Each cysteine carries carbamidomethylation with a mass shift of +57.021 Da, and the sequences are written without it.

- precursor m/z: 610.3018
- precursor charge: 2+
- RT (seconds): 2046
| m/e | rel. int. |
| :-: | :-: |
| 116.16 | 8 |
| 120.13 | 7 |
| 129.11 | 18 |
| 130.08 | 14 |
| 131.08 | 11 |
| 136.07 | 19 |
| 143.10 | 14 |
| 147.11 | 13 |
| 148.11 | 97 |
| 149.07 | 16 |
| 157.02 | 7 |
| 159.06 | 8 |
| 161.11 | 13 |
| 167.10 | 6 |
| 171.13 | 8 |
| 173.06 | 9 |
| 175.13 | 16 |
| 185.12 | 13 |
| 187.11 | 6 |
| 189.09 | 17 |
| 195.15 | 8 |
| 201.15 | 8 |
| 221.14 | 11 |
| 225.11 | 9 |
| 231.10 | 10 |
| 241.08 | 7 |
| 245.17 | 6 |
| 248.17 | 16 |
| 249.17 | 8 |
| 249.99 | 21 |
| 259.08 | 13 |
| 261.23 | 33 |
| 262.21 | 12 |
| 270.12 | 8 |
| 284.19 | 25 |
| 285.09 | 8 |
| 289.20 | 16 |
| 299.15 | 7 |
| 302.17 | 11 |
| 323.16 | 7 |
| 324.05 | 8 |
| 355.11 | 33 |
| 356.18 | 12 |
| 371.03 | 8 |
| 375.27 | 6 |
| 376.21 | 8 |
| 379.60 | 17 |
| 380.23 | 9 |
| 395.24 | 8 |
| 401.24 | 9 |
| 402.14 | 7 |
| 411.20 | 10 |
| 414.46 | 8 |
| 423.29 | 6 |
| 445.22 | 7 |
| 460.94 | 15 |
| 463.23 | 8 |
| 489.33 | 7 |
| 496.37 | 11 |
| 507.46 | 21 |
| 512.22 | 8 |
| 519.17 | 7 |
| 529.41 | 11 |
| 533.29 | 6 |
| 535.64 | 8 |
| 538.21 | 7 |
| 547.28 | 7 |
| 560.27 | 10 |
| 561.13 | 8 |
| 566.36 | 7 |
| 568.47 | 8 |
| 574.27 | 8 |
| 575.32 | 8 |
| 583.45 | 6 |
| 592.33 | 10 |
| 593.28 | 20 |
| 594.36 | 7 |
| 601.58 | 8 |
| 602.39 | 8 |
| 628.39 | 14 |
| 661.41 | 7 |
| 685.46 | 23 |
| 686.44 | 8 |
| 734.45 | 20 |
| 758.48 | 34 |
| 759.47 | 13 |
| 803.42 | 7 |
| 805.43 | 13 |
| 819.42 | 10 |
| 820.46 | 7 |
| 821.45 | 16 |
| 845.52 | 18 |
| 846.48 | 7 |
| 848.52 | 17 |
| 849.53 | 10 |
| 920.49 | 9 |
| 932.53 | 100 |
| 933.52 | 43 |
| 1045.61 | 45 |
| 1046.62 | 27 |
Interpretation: EELYGVQPER (strong, 90%)
PTMs: none; Theoretical neutral mass: 1218.5881 Da; Mass error: +0.8 ppm; Explained intensity: 21%; Cleavages seen: 7 of 9; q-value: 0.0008; Source protein: Uncharacterized protein (Tb10.70.6640, Q38C99)
Labelled peaks: 136.07 is immonium Y | 175.13 is y1 | 231.10 is a2 | 241.08 is b2-H2O | 259.08 is b2 | 401.24 is y3 | 507.46 is a4 | 512.22 is y4-NH3 | 529.41 is y4 | 574.27 is b5-H2O | 592.33 is b5 | 601.58 is parent-H2O^2 | 628.39 is y5 | 685.46 is y6 | 686.44 is y6+i | 819.42 is b7 | 848.52 is y7 | 849.53 is y7+i | 1045.61 is b9 | 1046.62 is b9+i

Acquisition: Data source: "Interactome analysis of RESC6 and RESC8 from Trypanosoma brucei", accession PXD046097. The sample analysed here came from Trypanosoma brucei. Sample details: strain: procyclic form 29-13; material: mitochondrial extract; extract: streptavidin pulldown of biotinylated proteins; genotype: RESC6-TurboID, RESC14 RNAi. The digesting enzyme was trypsin. Instrument: Orbitrap Fusion Lumos; fragmentation: HCD. Expect fragment mass errors of up to 0.5 m/z.